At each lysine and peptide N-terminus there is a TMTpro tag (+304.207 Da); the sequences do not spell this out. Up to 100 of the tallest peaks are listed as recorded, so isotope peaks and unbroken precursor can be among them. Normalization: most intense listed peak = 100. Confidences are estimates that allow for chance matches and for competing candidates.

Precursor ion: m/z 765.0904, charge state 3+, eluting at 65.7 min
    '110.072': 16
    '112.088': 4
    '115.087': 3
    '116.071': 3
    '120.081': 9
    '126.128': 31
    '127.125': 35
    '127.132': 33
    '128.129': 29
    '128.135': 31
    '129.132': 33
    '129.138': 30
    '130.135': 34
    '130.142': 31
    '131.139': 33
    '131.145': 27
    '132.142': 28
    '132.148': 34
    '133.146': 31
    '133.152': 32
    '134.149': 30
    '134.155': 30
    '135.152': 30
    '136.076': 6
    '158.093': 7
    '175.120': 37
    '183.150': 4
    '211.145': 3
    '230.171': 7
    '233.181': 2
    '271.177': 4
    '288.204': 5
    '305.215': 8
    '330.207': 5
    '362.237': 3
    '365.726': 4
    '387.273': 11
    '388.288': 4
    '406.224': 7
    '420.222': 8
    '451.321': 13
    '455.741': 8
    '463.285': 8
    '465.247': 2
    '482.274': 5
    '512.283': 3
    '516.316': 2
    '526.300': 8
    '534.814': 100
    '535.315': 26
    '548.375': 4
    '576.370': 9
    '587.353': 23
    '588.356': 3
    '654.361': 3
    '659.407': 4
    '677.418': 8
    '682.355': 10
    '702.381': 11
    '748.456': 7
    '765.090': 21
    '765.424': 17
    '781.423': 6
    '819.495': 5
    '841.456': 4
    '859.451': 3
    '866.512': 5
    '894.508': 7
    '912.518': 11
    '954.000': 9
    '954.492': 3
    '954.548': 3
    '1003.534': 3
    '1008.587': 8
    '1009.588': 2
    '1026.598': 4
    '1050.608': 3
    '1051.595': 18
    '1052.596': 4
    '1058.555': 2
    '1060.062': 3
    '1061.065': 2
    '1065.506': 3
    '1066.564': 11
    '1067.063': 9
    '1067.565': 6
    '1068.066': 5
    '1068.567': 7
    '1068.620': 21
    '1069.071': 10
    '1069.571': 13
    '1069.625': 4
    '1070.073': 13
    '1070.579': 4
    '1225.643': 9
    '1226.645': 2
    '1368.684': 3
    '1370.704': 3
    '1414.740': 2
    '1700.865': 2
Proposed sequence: GTITAASGFDPLRDAEVLR (very high, 99%)
Theoretical neutral mass: 2292.2398 Da
Error: +4.1 ppm
Bonds covered: 13 of 18
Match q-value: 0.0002
Measured neutral mass: 2292.249 Da
Peaks accounted for: 534.81 = y9^2+ | 175.12 = y1 | 127.13 = tag reporter | 132.15 = tag reporter | 130.14 = tag reporter | 131.14 = tag reporter | 127.13 = tag reporter | 129.13 = tag reporter | 133.15 = tag reporter | 126.13 = tag reporter | 130.14 = tag reporter | 128.14 = tag reporter | 133.15 = tag reporter | 134.16 = tag reporter | 129.14 = tag reporter | 135.15 = tag reporter | 134.15 = tag reporter | 128.13 = tag reporter | 132.14 = tag reporter | 131.15 = tag reporter | 535.32 = y9^2+ isotope | 587.35 = y5 | 1068.62 = y9 | 765.09 = p^3+ | 1051.60 = y9-NH3 | 765.42 = p^3+ isotope | 702.38 = y6 | 387.27 = y3 | 682.36 = int(PLRDAE) | 120.08 = imm. F | 1225.64 = b10 | 576.37 = b3 | 954.00 = b16^2+ | 526.30 = y9-NH3^2+ | 305.22 = whole tag | 463.29 = b2 | 677.42 = b4 | 748.46 = b5 | 158.09 = y1-NH3 | 482.27 = int(DPLR) | 288.20 = y2 | 819.50 = b6 | 841.46 = y7-NH3 | 1069.63 = y9 isotope | 1052.60 = y9-NH3 isotope | 271.18 = y2-NH3 | 183.15 = int(PL-CO) | 659.41 = b4-H2O | 548.38 = a3 | 112.09 = imm. R-NH3 | 954.55 = y8-NH3 | 362.24 = b1 | 1003.53 = b17^2+ | 1050.61 = y9-H2O | 1370.70 = y12-NH3 | 859.45 = y16^2+ | 588.36 = y5 isotope | 211.15 = int(PL) | 1226.65 = b10 isotope | 1700.87 = y16-NH3 | 516.32 = y4

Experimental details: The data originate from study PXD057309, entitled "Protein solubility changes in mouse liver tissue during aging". The sample was taken from Mus musculus. Conditions of this sample: run type: fraction series; material: liver; fraction: 40. The proteins were cleaved with trypsin. Spectra were recorded on Orbitrap Exploris 480 using HCD fragmentation.